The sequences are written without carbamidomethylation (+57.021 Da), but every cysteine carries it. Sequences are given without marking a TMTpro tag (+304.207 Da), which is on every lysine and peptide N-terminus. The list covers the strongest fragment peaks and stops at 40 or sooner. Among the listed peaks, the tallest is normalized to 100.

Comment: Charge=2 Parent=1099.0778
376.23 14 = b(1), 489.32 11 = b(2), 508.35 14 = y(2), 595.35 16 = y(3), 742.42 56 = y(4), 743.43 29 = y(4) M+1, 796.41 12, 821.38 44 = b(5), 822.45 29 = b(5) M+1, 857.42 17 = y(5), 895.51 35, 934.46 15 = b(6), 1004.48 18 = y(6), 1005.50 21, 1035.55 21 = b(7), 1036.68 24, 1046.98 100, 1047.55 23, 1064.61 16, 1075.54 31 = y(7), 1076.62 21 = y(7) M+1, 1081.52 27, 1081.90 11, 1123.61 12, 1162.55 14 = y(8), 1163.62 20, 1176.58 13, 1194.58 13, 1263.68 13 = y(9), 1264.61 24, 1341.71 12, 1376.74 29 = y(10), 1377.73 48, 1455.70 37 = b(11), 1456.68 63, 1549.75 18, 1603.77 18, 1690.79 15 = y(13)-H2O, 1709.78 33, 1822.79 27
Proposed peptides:
1) AICGDLTSAFDFSGK	0.99
Monoisotopic mass: 2196.1382 Da
Cleavages seen: 11 of 14
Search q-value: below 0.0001
From protein: phospholipase C (KY5_7016, A0A291QKM9)
Protein positions: 439-453
Organism: Streptomyces formicae
Neutral mass: 2196.141 Da
Order taken from the database: C3-D5, G14-K15

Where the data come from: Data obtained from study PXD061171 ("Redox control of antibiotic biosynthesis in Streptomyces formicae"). Organism: Streptomyces formicae. Experimental condition: material: whole-cell biomass; medium: SFM agar; time: 5 days growth. Enzyme: trypsin. Tandem mass spectra were obtained on Orbitrap Eclipse by means of CID fragmentation. Fragments were measured at unit resolution, so match them within 0.5 m/z.